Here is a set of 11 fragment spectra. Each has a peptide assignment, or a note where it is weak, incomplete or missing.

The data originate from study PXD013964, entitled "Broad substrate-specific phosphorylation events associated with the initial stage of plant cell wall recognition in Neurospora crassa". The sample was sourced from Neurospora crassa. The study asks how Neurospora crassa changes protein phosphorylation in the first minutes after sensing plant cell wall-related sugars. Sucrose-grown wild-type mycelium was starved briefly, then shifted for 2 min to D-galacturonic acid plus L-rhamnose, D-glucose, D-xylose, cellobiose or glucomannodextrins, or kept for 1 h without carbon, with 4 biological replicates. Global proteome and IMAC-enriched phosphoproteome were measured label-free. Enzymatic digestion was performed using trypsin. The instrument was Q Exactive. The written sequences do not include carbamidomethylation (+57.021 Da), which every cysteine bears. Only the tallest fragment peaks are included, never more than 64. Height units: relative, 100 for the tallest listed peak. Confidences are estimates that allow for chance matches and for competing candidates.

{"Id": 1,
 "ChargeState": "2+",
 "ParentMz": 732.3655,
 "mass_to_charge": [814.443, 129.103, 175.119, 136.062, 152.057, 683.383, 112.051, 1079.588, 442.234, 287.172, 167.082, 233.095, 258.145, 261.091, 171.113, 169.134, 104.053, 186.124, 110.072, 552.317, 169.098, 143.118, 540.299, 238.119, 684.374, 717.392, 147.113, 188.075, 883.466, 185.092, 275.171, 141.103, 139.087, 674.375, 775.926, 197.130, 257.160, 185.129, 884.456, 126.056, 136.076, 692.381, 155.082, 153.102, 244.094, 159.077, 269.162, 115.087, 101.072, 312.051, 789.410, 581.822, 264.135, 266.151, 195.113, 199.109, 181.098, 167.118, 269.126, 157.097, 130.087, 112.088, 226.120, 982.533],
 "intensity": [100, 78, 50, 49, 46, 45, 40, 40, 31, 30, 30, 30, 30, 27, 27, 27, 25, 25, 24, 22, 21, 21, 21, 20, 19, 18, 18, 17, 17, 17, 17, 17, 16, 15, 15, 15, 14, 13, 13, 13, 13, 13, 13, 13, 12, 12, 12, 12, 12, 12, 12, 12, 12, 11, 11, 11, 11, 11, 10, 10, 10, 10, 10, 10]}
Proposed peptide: KGTPVS[Phospho]PPLSSTGR - very high, 99%
PTMs: phosphorylation on S6
Formula: C59H103N18O23P
Precursor mass error: -1.1 ppm
Explained intensity: 33%
Backbone bonds with an ion: 5 of 13
Matched peaks: 112.09 = immonium R-NH3, 169.10 = b(2)-NH3, 175.12 = y(1), 186.12 = b(2), 269.16 = b(3)-H2O, 287.17 = b(3), 442.23 = y(9)-H3PO4 2+, 540.30 = y(11)-H3PO4 2+, 552.32 = b(6)-H3PO4, 683.38 = prec-H3PO4 2+, 717.39 = y(7), 814.44 = y(8), 883.47 = y(9)-H3PO4, 982.53 = y(10)-H3PO4, 1079.59 = y(11)-H3PO4

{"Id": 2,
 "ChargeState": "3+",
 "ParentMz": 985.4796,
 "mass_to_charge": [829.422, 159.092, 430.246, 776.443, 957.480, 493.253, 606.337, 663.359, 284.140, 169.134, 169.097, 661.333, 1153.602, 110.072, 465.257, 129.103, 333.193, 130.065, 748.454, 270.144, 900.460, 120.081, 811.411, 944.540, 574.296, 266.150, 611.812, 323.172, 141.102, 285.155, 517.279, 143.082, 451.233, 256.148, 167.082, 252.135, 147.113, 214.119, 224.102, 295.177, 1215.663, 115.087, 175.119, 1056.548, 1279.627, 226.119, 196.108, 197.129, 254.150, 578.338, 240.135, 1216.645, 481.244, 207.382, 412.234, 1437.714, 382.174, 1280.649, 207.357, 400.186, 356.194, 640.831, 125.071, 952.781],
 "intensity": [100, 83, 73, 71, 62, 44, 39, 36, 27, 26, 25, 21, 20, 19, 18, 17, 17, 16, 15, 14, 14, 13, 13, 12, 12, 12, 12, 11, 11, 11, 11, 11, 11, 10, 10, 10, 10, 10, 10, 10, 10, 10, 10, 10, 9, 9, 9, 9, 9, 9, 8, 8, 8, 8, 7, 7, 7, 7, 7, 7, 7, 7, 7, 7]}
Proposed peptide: AAAAAHIGLPATSTWGTGS[Phospho]PVGAPASGSPWK - high, 90%
PTMs: phosphorylation on S19
Formula: C129H197N36O42P
Precursor mass error: +1.6 ppm
Explained intensity: 82%
Backbone bonds with an ion: 20 of 30
Matched peaks: 110.07 = immonium H, 115.09 = a(2), 125.07 = b(2)-H2O, 129.10 = y(1)-H2O, 141.10 = internal-PA-CO, 143.08 = b(2), 147.11 = y(1), 159.09 = immonium W, 169.10 = internal-PA, 169.13 = internal-PV-CO, 196.11 = b(3)-H2O, 197.13 = internal-PV, 214.12 = b(3), 226.12 = internal-GAP, 240.14 = internal-APA, 252.14 = internal-PAT-H2O, 254.15 = internal-PVG, 270.14 = internal-PAT, 284.14 = internal-PW, 285.16 = b(4), 333.19 = y(2), 356.19 = b(5), 400.19 = internal-PASGS, 412.23 = y(3)-H2O, 430.25 = y(3), 465.26 = a(6), 493.25 = b(6), 517.28 = y(4), 574.30 = y(5), 578.34 = a(7), 606.34 = b(7), 611.81 = y(13)-H3PO4 2+, 661.33 = y(6), 663.36 = b(8), 776.44 = b(9), 811.41 = y(8)-H2O, 829.42 = y(8), 900.46 = y(9), 944.54 = b(11), 957.48 = y(10), 1056.55 = y(11), 1153.60 = y(12), 1437.71 = y(16)-H3PO4

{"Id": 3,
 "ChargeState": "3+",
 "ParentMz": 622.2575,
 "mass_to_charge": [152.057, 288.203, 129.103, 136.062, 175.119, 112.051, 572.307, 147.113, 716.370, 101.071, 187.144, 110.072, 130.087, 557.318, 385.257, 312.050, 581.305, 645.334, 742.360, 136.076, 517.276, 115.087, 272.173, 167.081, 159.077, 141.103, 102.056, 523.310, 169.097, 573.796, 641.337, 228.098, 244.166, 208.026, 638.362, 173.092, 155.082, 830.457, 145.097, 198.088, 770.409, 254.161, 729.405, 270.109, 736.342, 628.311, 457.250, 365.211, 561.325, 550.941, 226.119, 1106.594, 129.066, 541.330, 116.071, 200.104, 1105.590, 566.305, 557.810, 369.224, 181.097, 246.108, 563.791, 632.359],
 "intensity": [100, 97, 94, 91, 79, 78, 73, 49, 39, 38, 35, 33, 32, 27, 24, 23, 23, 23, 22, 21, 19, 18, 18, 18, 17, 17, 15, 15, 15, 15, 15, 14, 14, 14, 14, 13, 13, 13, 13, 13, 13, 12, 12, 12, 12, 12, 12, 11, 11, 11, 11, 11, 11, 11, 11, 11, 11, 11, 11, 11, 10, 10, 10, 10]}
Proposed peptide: KEEGAEGS[Phospho]TS[Phospho]PATEALK - low, 55%; KEEGAEGST[Phospho]S[Phospho]PATEALK - very low, 20%; KEEGAEGS[Phospho]T[Phospho]SPATEALK - very low, 15%
The doubt is over which residue is modified.
Matched peaks (first sequence): 102.06 = immonium E, 129.10 = y(1)-H2O, 130.09 = y(1)-NH3, 147.11 = y(1), 365.21 = y(7) 2+, 561.33 = y(5), 632.36 = y(6)

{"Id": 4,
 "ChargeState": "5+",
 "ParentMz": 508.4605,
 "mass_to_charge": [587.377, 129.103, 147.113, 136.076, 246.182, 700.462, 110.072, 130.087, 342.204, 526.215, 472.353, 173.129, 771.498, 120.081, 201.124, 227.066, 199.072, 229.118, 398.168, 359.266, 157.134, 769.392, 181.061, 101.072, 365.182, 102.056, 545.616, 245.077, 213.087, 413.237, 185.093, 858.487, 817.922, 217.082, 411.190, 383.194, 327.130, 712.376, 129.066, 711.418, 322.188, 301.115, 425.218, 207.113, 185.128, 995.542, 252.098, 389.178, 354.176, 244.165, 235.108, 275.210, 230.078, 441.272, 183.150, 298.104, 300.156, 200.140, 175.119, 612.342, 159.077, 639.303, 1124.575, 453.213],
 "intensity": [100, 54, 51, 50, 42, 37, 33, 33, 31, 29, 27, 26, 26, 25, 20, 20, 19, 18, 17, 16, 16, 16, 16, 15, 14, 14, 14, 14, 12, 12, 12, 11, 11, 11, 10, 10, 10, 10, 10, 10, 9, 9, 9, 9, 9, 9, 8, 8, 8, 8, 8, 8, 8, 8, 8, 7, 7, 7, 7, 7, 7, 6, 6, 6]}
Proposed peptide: GANGVAYASLPDNAIEHFVEHAKK - high, 90%
PTMs: none
Formula: C113H172N32O35
Precursor mass error: -0.1 ppm
Explained intensity: 38%
Backbone bonds with an ion: 10 of 23
Matched peaks: 101.07 = a(2), 102.06 = immonium E, 110.07 = immonium H, 120.08 = immonium F, 129.07 = b(2), 129.10 = y(1)-H2O, 130.09 = y(1)-NH3, 136.08 = immonium Y, 147.11 = y(1), 275.21 = y(2), 301.12 = internal-DNA, 327.13 = internal-PDN, 398.17 = internal-PDNA, 453.21 = b(6)-NH3, 545.62 = y(14) 3+, 612.34 = y(5), 711.42 = y(6), 769.39 = y(13) 2+, 817.92 = y(14) 2+, 858.49 = y(7), 995.54 = y(8), 1124.58 = y(9)

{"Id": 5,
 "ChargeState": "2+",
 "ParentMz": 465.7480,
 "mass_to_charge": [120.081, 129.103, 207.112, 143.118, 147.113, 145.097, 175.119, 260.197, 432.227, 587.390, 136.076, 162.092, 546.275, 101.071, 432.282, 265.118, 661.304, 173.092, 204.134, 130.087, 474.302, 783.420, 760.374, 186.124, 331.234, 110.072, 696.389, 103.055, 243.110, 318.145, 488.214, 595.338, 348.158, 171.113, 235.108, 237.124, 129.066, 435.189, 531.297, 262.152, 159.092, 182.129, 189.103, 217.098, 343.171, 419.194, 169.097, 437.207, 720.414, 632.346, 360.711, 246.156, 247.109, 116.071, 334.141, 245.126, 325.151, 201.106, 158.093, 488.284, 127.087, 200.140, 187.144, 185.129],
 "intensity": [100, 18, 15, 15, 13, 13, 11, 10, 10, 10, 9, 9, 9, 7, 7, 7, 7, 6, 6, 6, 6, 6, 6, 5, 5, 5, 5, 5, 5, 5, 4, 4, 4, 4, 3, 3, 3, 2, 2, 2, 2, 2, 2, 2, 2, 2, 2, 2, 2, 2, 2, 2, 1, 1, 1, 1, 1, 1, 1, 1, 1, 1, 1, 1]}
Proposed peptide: FSTYTALK - very high, 99%
PTMs: none
Formula: C44H67N9O13
Precursor mass error: -4.7 ppm
Explained intensity: 57%
Backbone bonds with an ion: 6 of 7
Matched peaks: 120.08 = immonium F, 129.10 = y(1)-H2O, 130.09 = y(1)-NH3, 136.08 = immonium Y, 145.10 = internal-TA-CO, 147.11 = y(1), 173.09 = internal-TA, 185.13 = internal-AL, 207.11 = a(2), 217.10 = b(2)-H2O, 235.11 = b(2), 237.12 = internal-TY-CO, 247.11 = internal-TY-H2O, 260.20 = y(2), 265.12 = internal-TY, 318.15 = b(3)-H2O, 331.23 = y(3), 432.28 = y(4), 696.39 = y(6), 783.42 = y(7)

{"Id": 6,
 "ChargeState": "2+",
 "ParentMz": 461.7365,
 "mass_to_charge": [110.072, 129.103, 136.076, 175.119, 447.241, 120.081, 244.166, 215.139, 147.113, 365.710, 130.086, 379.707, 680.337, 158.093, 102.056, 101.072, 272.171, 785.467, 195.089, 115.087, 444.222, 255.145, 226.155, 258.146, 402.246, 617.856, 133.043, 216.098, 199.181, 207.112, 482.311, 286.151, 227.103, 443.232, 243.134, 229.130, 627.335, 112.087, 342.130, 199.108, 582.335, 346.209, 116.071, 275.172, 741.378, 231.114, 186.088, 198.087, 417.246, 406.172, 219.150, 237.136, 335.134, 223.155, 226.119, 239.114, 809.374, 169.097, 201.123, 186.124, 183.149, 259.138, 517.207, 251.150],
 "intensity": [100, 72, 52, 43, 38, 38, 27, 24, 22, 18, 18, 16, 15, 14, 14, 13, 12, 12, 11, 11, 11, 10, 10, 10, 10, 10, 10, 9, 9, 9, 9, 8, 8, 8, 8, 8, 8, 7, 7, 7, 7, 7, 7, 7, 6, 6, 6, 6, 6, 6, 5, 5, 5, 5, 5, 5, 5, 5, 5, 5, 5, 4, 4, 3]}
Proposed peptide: LEGYNAQK - very high, 98%
PTMs: none
Formula: C40H63N11O14
Precursor mass error: +3.1 ppm
Explained intensity: 30%
Backbone bonds with an ion: 5 of 7
Matched peaks: 101.07 = immonium Q, 102.06 = immonium E, 129.10 = y(1)-H2O, 130.09 = y(1)-NH3, 136.08 = immonium Y, 147.11 = y(1), 215.14 = a(2), 243.13 = b(2), 258.15 = y(2)-NH3, 275.17 = y(2), 346.21 = y(3), 680.34 = y(6), 809.37 = y(7)

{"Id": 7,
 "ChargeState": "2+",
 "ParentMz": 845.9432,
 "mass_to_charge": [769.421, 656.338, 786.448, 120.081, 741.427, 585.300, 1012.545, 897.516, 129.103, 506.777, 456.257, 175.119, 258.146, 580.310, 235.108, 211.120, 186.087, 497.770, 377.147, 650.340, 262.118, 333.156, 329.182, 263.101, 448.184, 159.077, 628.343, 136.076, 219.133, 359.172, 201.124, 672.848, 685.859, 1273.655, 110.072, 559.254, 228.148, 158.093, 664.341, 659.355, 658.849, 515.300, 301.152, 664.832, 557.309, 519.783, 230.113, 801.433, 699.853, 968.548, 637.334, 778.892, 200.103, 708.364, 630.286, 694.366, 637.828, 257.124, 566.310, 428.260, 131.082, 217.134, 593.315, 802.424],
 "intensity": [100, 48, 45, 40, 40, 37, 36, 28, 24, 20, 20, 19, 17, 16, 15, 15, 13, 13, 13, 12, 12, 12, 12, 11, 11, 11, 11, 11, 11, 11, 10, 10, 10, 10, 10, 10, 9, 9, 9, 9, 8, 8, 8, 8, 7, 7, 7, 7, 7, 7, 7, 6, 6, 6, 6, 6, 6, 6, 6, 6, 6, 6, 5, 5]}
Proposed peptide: ARVEEALKDFNAAGTV - very high, 99%
PTMs: none
Formula: C73H119N21O25
Precursor mass error: +1.9 ppm
Explained intensity: 74%
Backbone bonds with an ion: 12 of 15
Matched peaks: 120.08 = immonium F, 131.08 = internal-GT-CO, 158.09 = internal-NA-CO, 159.08 = internal-GT, 186.09 = internal-NA, 200.10 = internal-AAG, 201.12 = y(2)-H2O, 211.12 = b(2)-NH3, 219.13 = y(2), 228.15 = b(2), 230.11 = internal-AGT, 235.11 = internal-DF-CO, 257.12 = internal-NAA, 258.15 = y(3)-H2O, 262.12 = internal-FN, 263.10 = internal-DF, 301.15 = internal-AAGT, 329.18 = y(4)-H2O, 333.16 = internal-FNA, 377.15 = internal-DFN, 428.26 = a(4), 448.18 = internal-DFNA, 456.26 = b(4), 497.77 = b(9)-H2O 2+, 506.78 = b(9) 2+, 557.31 = a(5), 580.31 = b(10) 2+, 585.30 = b(5), 628.34 = a(6), 637.33 = b(11) 2+, 656.34 = b(6), 664.34 = b(12)-NH3 2+, 672.85 = b(12) 2+, 699.85 = b(13)-NH3 2+, 708.36 = b(13) 2+, 741.43 = a(7), 769.42 = b(7), 778.89 = b(15)-NH3 2+, 897.52 = b(8), 1012.55 = b(9), 1273.66 = b(11)

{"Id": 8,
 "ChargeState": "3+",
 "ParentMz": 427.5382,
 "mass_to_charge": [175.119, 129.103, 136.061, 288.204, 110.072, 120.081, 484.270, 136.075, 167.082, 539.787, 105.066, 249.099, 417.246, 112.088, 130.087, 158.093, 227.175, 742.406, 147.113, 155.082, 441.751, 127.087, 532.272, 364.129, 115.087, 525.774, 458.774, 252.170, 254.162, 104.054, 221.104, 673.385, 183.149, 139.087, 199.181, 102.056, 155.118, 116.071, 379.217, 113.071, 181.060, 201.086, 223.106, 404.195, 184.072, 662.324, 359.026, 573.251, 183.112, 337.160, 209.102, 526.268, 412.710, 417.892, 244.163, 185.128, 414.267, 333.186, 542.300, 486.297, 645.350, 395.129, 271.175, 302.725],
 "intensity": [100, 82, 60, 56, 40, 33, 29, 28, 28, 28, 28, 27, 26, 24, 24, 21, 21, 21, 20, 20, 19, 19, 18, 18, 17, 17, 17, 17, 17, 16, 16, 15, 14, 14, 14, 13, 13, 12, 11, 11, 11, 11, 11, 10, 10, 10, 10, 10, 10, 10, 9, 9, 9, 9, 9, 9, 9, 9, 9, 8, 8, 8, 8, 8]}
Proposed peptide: SQS[Phospho]RPLDELR - high, 85%; S[Phospho]QSRPLDELR - very low, 15%
The doubt is over which residue is modified.
PTMs: phosphorylation on S3
Formula: C49H86N17O21P
Precursor mass error: +0.5 ppm
Explained intensity: 26%
Backbone bonds with an ion: 6 of 9
Matched peaks (first sequence): 102.06 = immonium E, 112.09 = immonium R-NH3, 158.09 = y(1)-NH3, 175.12 = y(1), 271.18 = y(2)-NH3, 288.20 = y(2), 417.25 = y(3), 484.27 = y(8)-H3PO4 2+, 532.27 = y(4), 645.35 = y(5), 742.41 = y(6)

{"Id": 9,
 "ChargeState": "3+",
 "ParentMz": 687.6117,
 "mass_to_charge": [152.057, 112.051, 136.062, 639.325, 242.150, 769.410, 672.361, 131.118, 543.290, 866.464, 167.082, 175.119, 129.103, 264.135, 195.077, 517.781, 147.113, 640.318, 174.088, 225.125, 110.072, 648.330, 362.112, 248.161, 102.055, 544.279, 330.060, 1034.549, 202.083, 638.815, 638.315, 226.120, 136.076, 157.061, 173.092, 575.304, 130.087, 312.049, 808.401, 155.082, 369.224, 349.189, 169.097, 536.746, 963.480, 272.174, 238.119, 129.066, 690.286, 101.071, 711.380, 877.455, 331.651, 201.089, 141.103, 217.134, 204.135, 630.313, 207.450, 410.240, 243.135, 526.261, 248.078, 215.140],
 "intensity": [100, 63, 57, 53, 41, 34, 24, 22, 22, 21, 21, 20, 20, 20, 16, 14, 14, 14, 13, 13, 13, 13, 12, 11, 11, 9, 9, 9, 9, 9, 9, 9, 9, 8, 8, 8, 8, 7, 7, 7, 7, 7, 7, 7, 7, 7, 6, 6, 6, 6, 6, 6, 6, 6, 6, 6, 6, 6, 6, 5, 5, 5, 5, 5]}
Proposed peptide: NSPFSM[Oxidation]AS[Phospho]APPS[Phospho]PAPQNGK - low, 60%; NSPFS[Phospho]M[Oxidation]ASAPPS[Phospho]PAPQNGK - very low, 20%; NS[Phospho]PFSM[Oxidation]ASAPPS[Phospho]PAPQNGK - very low, 10%
The doubt is over which residue is modified.
Matched peaks (first sequence): 101.07 = immonium Q, 129.10 = y(1)-H2O, 130.09 = y(1)-NH3, 147.11 = y(1), 174.09 = a(2), 202.08 = b(2), 204.14 = y(2), 526.26 = y(5)-NH3, 536.75 = y(10) 2+, 543.29 = y(5), 711.38 = y(7), 877.46 = y(9)-H3PO4

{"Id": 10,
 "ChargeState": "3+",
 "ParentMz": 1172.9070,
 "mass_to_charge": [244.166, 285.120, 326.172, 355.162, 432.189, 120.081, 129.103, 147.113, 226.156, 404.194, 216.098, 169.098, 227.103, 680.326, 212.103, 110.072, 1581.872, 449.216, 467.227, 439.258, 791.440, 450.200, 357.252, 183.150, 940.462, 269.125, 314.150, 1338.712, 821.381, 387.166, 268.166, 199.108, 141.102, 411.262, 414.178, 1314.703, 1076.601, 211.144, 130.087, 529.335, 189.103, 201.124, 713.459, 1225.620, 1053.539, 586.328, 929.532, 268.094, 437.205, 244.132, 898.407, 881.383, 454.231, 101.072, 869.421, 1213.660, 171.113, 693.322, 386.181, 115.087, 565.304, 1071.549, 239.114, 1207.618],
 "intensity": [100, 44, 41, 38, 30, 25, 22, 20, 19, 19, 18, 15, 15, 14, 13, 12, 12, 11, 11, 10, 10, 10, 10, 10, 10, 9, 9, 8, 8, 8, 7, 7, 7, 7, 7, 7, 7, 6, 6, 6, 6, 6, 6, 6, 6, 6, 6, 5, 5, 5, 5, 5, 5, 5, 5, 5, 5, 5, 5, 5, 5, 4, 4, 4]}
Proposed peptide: TNSFPNGPT[Phospho]PEQPIDIFPAVTHFTDAITALPK - high, 85%; TNS[Phospho]FPNGPTPEQPIDIFPAVTHFTDAITALPK - very low, 5%
The doubt is over which residue is modified.
PTMs: phosphorylation on T9
Formula: C158H239N38O51P
Precursor mass error: -0.6 ppm
Explained intensity: 80%
Backbone bonds with an ion: 12 of 31
Matched peaks (first sequence): 101.07 = immonium Q, 110.07 = immonium H, 120.08 = immonium F, 129.10 = y(1)-H2O, 130.09 = y(1)-NH3, 141.10 = internal-PA-CO, 147.11 = y(1), 169.10 = internal-PA, 171.11 = internal-AV, 183.15 = internal-PI-CO, 199.11 = internal-PE-CO, 201.12 = internal-VT, 211.14 = internal-PI, 212.10 = internal-PN, 216.10 = b(2), 226.16 = y(2)-H2O, 227.10 = internal-PE, 239.11 = internal-TH, 244.17 = y(2), 268.17 = internal-PAV, 269.13 = internal-PNG, 285.12 = b(3)-H2O, 326.17 = internal-PID, 355.16 = internal-PEQ, 357.25 = y(3), 386.18 = internal-THF, 411.26 = y(4)-NH3, 432.19 = b(4)-H2O, 439.26 = internal-PIDI, 450.20 = b(4), 454.23 = internal-QPID, 529.34 = y(5), 586.33 = internal-PIDIF, 680.33 = internal-PEQPID, 713.46 = y(7), 791.44 = y(15) 2+, 898.41 = b(9)-H3PO4, 929.53 = y(9), 1076.60 = y(10), 1213.66 = y(11), 1314.70 = y(12), 1581.87 = y(15)

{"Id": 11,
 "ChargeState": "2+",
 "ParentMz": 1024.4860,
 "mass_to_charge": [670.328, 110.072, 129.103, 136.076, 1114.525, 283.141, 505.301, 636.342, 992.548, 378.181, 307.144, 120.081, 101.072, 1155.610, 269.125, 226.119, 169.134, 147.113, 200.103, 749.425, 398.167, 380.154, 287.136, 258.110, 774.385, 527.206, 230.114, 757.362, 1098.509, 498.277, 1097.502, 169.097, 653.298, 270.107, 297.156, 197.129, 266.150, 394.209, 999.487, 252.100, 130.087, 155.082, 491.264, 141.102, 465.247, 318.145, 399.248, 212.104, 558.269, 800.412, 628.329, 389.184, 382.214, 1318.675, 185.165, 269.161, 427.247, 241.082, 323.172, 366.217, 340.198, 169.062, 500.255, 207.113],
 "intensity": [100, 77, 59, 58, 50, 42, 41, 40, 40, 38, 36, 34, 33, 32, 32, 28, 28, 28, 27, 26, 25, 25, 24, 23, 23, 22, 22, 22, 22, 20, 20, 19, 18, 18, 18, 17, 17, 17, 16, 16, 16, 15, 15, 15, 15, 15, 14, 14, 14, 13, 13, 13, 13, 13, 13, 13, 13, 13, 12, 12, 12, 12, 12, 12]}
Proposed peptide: EGTQEANYYGSVIMGSTIK - high, 90%
PTMs: none
Formula: C88H138N22O32S
Precursor mass error: +0.3 ppm
Explained intensity: 34%
Backbone bonds with an ion: 7 of 18
Matched peaks: 101.07 = immonium Q, 129.10 = y(1)-H2O, 130.09 = y(1)-NH3, 136.08 = immonium Y, 147.11 = y(1), 169.06 = b(2)-H2O, 269.13 = internal-GTQ-H2O, 270.11 = b(3)-H2O, 287.14 = internal-GTQ, 389.18 = internal-IMGS, 398.17 = b(4)-H2O, 505.30 = y(5), 527.21 = b(5)-H2O, 636.34 = y(6), 749.43 = y(7), 992.55 = y(10), 1155.61 = y(11), 1318.68 = y(12)